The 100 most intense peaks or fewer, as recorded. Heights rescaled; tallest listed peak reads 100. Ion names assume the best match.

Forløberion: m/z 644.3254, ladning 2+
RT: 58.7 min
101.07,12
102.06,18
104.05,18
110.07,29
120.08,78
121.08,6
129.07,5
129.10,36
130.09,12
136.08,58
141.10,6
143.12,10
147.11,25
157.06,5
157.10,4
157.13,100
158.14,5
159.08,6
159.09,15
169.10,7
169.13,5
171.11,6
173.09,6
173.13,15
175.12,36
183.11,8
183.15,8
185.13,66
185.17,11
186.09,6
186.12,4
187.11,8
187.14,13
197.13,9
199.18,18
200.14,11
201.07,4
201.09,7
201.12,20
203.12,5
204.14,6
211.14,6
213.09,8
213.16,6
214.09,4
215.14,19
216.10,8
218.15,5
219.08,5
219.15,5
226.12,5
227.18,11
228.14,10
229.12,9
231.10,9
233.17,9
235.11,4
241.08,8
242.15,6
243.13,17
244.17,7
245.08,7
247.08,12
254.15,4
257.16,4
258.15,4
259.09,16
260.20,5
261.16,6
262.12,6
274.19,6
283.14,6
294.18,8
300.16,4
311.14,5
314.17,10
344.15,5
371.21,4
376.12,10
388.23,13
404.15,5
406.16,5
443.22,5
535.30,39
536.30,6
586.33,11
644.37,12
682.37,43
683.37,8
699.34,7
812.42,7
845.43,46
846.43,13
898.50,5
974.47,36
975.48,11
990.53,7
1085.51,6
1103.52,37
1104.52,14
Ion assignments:
102.06 → immonium E
120.08 → immonium F
121.08 → immonium F M+1
136.08 → immonium Y
157.13 → a2
158.14 → a2 M+1
175.12 → y1
185.13 → b2
215.14 → int. LE-CO
231.10 → int. EE-CO
241.08 → int. EE-H2O
243.13 → int. LE
257.16 → y2-NH3
259.09 → int. EE
262.12 → int. FN
274.19 → y2
283.14 → int. YF-CO
311.14 → int. YF
314.17 → b3
371.21 → y3-NH3
388.23 → y3
443.22 → b4
535.30 → y4
536.30 → y4 M+1
682.37 → y5
683.37 → y5 M+1
845.43 → y6
846.43 → y6 M+1
974.47 → y7
975.48 → y7 M+1
1085.51 → y8-H2O
1103.52 → y8
1104.52 → y8 M+1
Putative peptide: ALEEYFFNVR
ID confidence: 90%
Close rivals: AIEEFYFNVR (prob. 10%)
Intensity explained: 56%
Cleavages seen: 8 of 9
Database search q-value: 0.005
Precursor neutral mass: 1286.636 Da
Residues whose order the peaks leave open: A1-L2

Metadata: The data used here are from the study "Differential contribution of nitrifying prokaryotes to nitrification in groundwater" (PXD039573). Conditions of this sample: material: groundwater filter biomass (0.2 µm); setting: karstic carbonate rock aquifer groundwater; extract: phenol-chloroform protein extract, in-gel tryptic digest. Enzyme used for proteolysis: trypsin. The instrument was Q Exactive HF, and the fragmentation method was HCD.